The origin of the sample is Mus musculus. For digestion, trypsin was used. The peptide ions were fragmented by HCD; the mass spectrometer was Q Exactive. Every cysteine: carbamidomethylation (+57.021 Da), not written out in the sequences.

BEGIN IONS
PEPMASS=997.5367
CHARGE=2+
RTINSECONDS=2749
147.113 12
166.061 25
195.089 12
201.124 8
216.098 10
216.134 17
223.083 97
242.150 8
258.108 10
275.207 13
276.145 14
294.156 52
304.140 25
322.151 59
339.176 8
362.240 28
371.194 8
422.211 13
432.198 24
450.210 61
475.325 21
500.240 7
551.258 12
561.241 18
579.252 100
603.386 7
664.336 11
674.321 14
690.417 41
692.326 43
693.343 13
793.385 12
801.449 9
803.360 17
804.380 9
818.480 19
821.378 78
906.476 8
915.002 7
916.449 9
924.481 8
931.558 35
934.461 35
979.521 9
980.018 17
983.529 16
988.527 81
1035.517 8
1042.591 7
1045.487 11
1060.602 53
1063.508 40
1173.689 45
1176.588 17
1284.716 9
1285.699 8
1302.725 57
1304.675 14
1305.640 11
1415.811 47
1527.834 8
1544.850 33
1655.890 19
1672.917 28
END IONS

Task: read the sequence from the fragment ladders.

Neutral precursor mass: 1993.059 Da, from m/z 997.5367 at charge 2+.

Series: y; read from: C-terminus; start: water plus a proton (19.018):
y1 147.113: +128.095 = K
y2 275.207: +128.094 = K
y3 362.240: +87.033 = S
y4 475.325: +113.085 = L/I
y5 603.386: +128.061 = Q
y6 690.417: +87.031 = S
y7 818.480: +128.063 = Q
y8 931.558: +113.078 = L/I
y9 1060.602: +129.044 = E
y10 1173.689: +113.087 = L/I
y11 1302.725: +129.036 = E
y12 1415.811: +113.086 = L/I
y13 1544.850: +129.039 = E
y14 1672.917: +128.067 = Q
From: last y ion; to: whole peptide (MH+); difference: 321.15 = unidentified residues

Stepping through the b ions from the N-terminus, beginning from a proton (1.007):
b1 166.061: +165.054 = H with the terminal +27.99
b2 223.083: +57.022 = G
b3 322.151: +99.068 = V
b4 450.210: +128.059 = Q
b5 579.252: +129.042 = E
b7 821.378: +242.126 = a gap that could be E + L/I, or K + N
b8 934.461: +113.083 = L/I
b9 1063.508: +129.047 = E
b10 1176.588: +113.080 = L/I

Sequence matched: [+27.9949]-HGVQELEIELQSQLSKK (theoretical mass 1993.048 Da). The masses do not tell L from I, so that choice is not read from the ladders.

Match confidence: 90%
Assignments: 147.113 is y1, 166.061 is b1, 195.089 is a2, 201.124 is internal LS, 216.098 is internal QS, 216.134 is internal SK, 223.083 is b2, 242.150 is internal LQ, 258.108 is internal QE, 275.207 is y2, 294.156 is a3, 304.140 is b3-H2O, 322.151 is b3, 362.240 is y3, 371.194 is internal QEL, 432.198 is b4-H2O, 450.210 is b4, 475.325 is y4, 551.258 is a5, 561.241 is b5-H2O, 579.252 is b5, 603.386 is y5, 674.321 is b6-H2O, 690.417 is y6, 793.385 is a7, 801.449 is y7-NH3, 803.360 is b7-H2O, 818.480 is y7, 821.378 is b7, 915.002 is y16^2+, 916.449 is b8-H2O, 924.481 is b16^2+, 931.558 is y8, 934.461 is b8, 988.527 is precursor-H2O^2+, 1035.517 is a9, 1042.591 is y9-H2O, 1045.487 is b9-H2O, 1060.602 is y9, 1063.508 is b9, 1173.689 is y10, 1176.588 is b10, 1284.716 is y11-H2O, 1285.699 is y11-NH3, 1302.725 is y11, 1415.811 is y12, 1527.834 is y13-NH3, 1544.850 is y13, 1655.890 is y14-NH3, 1672.917 is y14